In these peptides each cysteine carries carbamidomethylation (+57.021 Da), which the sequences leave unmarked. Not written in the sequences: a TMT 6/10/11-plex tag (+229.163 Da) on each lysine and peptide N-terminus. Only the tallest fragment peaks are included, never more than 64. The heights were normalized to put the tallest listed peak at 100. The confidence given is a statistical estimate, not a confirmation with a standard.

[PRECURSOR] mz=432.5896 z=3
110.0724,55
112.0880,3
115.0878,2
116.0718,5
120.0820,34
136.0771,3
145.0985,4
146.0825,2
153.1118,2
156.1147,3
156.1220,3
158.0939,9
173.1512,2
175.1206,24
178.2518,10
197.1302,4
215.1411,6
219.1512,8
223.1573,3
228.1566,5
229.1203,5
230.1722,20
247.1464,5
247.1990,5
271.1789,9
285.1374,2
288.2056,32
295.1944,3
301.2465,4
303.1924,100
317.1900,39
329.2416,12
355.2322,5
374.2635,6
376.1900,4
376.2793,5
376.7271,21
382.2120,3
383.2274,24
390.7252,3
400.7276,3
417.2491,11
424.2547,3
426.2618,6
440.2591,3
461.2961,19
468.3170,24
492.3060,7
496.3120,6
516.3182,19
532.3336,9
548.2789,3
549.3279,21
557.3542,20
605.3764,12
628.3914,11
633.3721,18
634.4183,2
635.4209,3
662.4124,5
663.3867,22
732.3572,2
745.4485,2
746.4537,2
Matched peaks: y1 = 175.1206; y2 = 288.2056; y3 = 417.2491; y4 = 516.3182; y5 = 663.3867; y6^2 = 400.7276; b1 = 383.2274; b2 = 496.3120; b3 = 633.3721; b3^2 = 317.1900; b4^2 = 390.7252; b5^2 = 440.2591; y1-NH3 = 158.0939; y2-NH3 = 271.1789; a1 = 355.2322; a2 = 468.3170; a3 = 605.3764; internal-FV-CO = 219.1512; internal-VE = 229.1203; internal-FV = 247.1464; internal-HF = 285.1374; internal-FVE = 376.1900; imm. H = 110.0724; imm. R-NH3 = 112.0880; imm. F = 120.0820; whole tag = 230.1722
Proposed sequence: H(ox)IHFVEIR
Confidence: high
Modifications: oxidation on H1
Elemental formula: C57[13C]4H95N16[15N]O14
Intensity explained: 55%
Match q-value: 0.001
Protein: Helicase domain protein (Dhaf_0637, B8FV56)
Species: Desulfitobacterium hafniense

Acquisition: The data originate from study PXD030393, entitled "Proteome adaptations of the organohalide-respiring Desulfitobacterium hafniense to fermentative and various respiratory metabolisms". Source organism: Desulfitobacterium hafniense DCB-2. Sample details: strain: DCB-2; material: cells; extract: OFF-Gel peptide fraction; fraction: 09. The sample was digested using trypsin. Instrument: Orbitrap Fusion Lumos; fragmentation: HCD.